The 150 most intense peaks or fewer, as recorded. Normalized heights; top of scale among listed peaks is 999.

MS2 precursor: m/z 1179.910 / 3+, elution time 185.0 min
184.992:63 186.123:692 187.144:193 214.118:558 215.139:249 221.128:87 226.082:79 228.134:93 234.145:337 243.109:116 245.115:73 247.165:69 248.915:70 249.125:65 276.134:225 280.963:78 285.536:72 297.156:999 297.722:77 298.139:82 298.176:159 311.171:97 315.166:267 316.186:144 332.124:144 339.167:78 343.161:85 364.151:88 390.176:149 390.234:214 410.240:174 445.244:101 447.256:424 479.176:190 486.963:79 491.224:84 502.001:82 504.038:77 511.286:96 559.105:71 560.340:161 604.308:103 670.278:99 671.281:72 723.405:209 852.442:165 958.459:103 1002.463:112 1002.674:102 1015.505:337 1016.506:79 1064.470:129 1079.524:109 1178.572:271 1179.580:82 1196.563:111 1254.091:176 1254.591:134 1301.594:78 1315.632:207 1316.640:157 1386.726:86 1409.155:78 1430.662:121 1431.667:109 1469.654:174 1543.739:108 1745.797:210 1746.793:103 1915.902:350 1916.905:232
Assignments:
234.145 → y2
390.234 → y4
447.256 → y5
560.340 → y6
723.405 → y7
852.442 → y8
1015.505 → y9
1315.632 → y11
1430.662 → y12
1543.739 → y13
1745.797 → y15
1915.902 → y17
958.459 → y17^2
1079.524 → y19^2
1196.563 → y21^2
1254.091 → y22^2
214.118 → b2
315.166 → b3
316.186 → y3-NH3
297.156 → b3-H2O
298.139 → b3-NH3
410.240 → b4-H2O
511.286 → b5-H2O
186.123 → a2
187.144 → internal TL-CO
215.139 → internal TL
221.128 → internal TF-CO
228.134 → internal NI
243.109 → internal QN
249.125 → internal TF
276.134 → internal FQ
343.161 → internal NID
364.151 → internal SFE
390.176 → internal FQN
479.176 → internal DSFE
491.224 → internal TFQN
1016.506 → y9 M+1
1254.591 → y22^2 M+1
1316.640 → y11 M+1
1431.667 → y12 M+1
1746.793 → y15 M+1
1916.905 → y17 M+1
Interpretation: NVTLTFQNIDSFEIGLSDIDHYYEYLGGVSK
Chance of being right: 99%
Competing matches: -
Modified residues: none
Molecular formula: C161H237N37O53
Explained intensity: 75%
Cleavages seen: 17 of 30
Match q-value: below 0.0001
Neutral mass: 3536.708 Da
Residues the ladder does not order: N1-V2, L4-I9, S11-F12, E13-I14, G15-L16, S17-D18, H21-Y22, G28-V29, S30-K31

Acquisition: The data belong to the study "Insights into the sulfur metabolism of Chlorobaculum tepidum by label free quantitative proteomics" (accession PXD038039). In terms of species, the sample is from Chlorobaculum tepidum TLS. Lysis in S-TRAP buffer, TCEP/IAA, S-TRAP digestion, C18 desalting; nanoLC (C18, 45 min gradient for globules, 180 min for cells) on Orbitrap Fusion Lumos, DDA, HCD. Sample conditions: material: whole cell lysate; time: 40 hours post incubation. The peptides come from proteins digested with trypsin. Method used for fragmentation: HCD.